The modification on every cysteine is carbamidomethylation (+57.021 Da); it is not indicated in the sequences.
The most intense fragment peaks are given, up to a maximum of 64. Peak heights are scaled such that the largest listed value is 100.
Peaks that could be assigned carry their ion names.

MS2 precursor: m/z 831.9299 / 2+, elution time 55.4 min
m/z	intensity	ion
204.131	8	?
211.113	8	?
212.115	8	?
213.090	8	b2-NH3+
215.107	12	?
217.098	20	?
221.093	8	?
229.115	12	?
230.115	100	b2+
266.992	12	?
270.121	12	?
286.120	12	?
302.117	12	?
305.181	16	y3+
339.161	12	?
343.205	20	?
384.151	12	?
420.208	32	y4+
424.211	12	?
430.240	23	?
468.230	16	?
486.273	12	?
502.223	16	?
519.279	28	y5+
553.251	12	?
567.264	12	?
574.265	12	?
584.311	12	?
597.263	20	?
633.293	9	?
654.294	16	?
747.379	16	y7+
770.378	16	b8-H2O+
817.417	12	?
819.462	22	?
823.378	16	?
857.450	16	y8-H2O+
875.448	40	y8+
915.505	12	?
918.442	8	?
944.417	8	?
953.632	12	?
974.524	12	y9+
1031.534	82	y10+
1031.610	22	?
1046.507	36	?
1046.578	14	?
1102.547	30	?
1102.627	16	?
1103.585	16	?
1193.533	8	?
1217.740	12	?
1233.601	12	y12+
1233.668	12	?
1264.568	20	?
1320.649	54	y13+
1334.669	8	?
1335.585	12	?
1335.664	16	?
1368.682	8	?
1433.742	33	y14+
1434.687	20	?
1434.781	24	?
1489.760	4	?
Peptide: TQISMAGVQVEVDASK [very likely, 90%]
Theoretical neutral mass: 1661.8294 Da
Error: +9.5 ppm
Backbone bonds with an ion: 10 of 15
Residues whose order the peaks leave open: T1-Q2, M5-A6, V10-E11, A14-K16

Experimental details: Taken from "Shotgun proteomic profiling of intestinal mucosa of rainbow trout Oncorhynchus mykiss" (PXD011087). Source species: Oncorhynchus mykiss. Sample details: material: posterior intestinal mucosa; treatment: mock exposure (sterile tryptic soya broth); time: 3 days post exposure; extract: FASP tryptic digest. The protease here was trypsin. Mass spectrometer: TripleTOF 5600.